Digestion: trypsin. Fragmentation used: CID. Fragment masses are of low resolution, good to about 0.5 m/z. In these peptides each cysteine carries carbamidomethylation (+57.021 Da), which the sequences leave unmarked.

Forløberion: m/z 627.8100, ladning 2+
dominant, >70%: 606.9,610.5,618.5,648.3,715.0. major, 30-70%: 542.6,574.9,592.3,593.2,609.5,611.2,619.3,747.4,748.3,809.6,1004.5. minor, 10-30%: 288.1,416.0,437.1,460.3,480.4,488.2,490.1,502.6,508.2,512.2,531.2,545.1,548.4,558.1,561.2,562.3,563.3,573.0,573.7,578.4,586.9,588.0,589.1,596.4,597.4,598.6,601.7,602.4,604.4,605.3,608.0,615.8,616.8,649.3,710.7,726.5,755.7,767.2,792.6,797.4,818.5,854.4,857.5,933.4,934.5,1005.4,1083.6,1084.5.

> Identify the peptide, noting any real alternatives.
YSADAVCTVLR - secure, 99%

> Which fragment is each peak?
648.3,y5
618.5,precursor-H2O 2+
747.4,y6
1004.5,y9
748.3,y6 iso1
818.5,y7
488.2,y4
933.4,y8
589.1,b6-H2O
1005.4,y9 iso1
437.1,b4
649.3,y5 iso1
934.5,y8 iso1
508.2,b5
490.1,b5-H2O
288.1,y2
767.2,b7

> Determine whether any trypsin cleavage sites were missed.
No missed cleavages.

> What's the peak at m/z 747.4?
The m/z 747.4 peak is y6, meaning the last 6 residues (VCTVLR), charge 1+.

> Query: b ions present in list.
b4, b5 and b7.

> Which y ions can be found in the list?
y2, y4, y5, y6, y7, y8 and y9.